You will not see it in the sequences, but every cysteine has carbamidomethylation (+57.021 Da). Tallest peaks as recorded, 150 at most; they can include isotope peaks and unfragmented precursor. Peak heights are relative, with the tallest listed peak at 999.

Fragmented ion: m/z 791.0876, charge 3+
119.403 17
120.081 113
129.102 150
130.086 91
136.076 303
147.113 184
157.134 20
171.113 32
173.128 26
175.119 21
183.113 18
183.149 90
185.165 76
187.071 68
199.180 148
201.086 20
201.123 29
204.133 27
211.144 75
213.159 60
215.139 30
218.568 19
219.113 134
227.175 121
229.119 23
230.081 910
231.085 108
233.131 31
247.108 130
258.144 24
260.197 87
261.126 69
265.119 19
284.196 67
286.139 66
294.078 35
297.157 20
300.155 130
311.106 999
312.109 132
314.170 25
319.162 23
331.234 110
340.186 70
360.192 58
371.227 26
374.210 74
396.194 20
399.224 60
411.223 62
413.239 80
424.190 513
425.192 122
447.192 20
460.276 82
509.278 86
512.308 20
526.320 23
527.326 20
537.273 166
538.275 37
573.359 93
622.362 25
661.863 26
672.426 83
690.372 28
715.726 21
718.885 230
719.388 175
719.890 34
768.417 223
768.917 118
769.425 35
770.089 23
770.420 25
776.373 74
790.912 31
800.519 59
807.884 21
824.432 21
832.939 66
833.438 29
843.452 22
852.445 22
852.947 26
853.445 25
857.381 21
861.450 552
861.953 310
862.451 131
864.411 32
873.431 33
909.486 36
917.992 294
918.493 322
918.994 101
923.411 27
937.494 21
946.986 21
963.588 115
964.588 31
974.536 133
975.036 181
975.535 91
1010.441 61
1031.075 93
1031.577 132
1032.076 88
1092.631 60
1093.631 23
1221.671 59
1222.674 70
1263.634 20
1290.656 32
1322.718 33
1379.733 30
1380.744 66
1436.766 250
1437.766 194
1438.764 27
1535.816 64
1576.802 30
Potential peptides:
1) YM(ox)ILLGEVGGTEEYKVIEAIK - high, 99%
Calculated monoisotopic mass: 2370.2393 Da; Order taken from the database: Y1-M2
Fragment assignments: y1 = 147.11 | y2 = 260.20 | y3 = 331.23 | y4 = 460.28 | y5 = 573.36 | y6 = 672.43 | y7 = 800.52 | y8 = 963.59 | y9 = 1092.63 | y10 = 1221.67 | y11 = 1322.72 | y11++ = 661.86 | y12 = 1379.73 | y12++ = 690.37 | y13 = 1436.77 | y13++ = 718.89 | y14++ = 768.42 | y15++ = 832.94 | y16++ = 861.45 | y17++ = 917.99 | y18++ = 974.54 | y19++ = 1031.08 | b2 = 311.11 | b3 = 424.19 | b4 = 537.27 | y1-H2O = 129.10 | y1-NH3 = 130.09 | y15-NH3++ = 824.43 | y16-H2O++ = 852.45 | y17-NH3++ = 909.49 | b2-CH4SO = 247.11 | b3-CH4SO = 360.19 | a3 = 396.19 | a4 = 509.28 | internal-LG = 171.11 | internal-VI-CO = 185.17 | internal-GE = 187.07 | internal-IL-CO = 199.18 | internal-EA = 201.09 | internal-EV-CO = 201.12 | internal-VI = 213.16 | internal-IL = 227.18 | internal-EV = 229.12 | internal-M(ox)I-CO = 233.13 | internal-M(ox)I = 261.13 | internal-LLG = 284.20 | internal-GEV = 286.14 | internal-LGE = 300.16 | internal-IEA = 314.17 | internal-M(ox)IL = 374.21 | internal-LGEV = 399.22 | internal-LLGE = 413.24 | Imm-Y = 136.08 | b2 iso1 = 312.11 | b3 iso1 = 425.19 | b4 iso1 = 538.28 | y13++ iso1 = 719.39 | y13++ iso2 = 719.89 | y14++ iso1 = 768.92 | y14++ iso2 = 769.43 | y15++ iso1 = 833.44 | y16-H2O++ iso1 = 852.95 | y16-H2O++ iso2 = 853.45 | y16++ iso1 = 861.95 | y16++ iso2 = 862.45 | y17++ iso1 = 918.49 | y17++ iso2 = 918.99 | y8 iso1 = 964.59 | y18++ iso1 = 975.04 | y18++ iso2 = 975.54 | y19++ iso1 = 1031.58 | y19++ iso2 = 1032.08 | y9 iso1 = 1093.63 | y10 iso1 = 1222.67 | y13 iso1 = 1437.77 | y13 iso2 = 1438.76

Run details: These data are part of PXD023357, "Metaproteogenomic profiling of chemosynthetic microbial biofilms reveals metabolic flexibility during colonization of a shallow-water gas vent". Conditions of this sample: organism: microbial mat metagenome (Epsilon- and Gammaproteobacteria); material: filamentous microbial biofilm; setting: shallow-water marine gas vent, about 3 m depth; extract: total protein, Laemmli buffer and urea, in-gel trypsin digest; method: label-free nanoLC-MS/MS, C18, Q Exactive HF, data-dependent acquisition. Enzymatic digestion was performed using trypsin.